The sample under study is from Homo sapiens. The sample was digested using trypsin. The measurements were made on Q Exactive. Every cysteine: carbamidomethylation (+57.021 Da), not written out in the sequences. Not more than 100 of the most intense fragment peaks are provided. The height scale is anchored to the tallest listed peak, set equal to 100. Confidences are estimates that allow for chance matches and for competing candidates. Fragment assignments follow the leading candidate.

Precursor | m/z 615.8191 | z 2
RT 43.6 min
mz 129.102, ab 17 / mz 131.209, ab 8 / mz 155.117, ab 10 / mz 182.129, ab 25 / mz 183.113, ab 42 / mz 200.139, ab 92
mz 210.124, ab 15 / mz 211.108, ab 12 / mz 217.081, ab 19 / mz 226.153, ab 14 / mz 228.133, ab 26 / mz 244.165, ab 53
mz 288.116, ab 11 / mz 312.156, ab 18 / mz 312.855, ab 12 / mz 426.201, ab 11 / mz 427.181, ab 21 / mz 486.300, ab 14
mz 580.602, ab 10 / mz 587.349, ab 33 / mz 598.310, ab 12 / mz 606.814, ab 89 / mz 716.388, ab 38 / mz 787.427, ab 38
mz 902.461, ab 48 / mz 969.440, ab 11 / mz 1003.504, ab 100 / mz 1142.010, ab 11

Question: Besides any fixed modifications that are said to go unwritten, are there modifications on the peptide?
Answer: Reportable modification: yes; a diglycine remnant of ubiquitin on K8.

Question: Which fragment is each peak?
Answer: 244.165 is y2, 486.300 is y3, 587.349 is y4, 716.388 is y5, 787.427 is y6, 902.461 is y7, 1003.504 is y8, 228.133 is b2, 129.102 is y1-H2O, 226.153 is y2-H2O, 210.124 is b2-H2O, 211.108 is b2-NH3, 312.156 is b3-NH3, 426.201 is b4-H2O, 427.181 is b4-NH3, 200.139 is a2, 606.814 is parent-H2O^2, 217.081 is internal-TD, 288.116 is internal-TDA

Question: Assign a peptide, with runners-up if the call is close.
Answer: QVTDAETK(+114.04)PK (99%)

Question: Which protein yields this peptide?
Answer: Mitotic checkpoint protein BUB3 (BUB3, O43684), residues 315 to 324.

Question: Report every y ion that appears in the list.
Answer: y2, y3, y4, y5, y6, y7 and y8.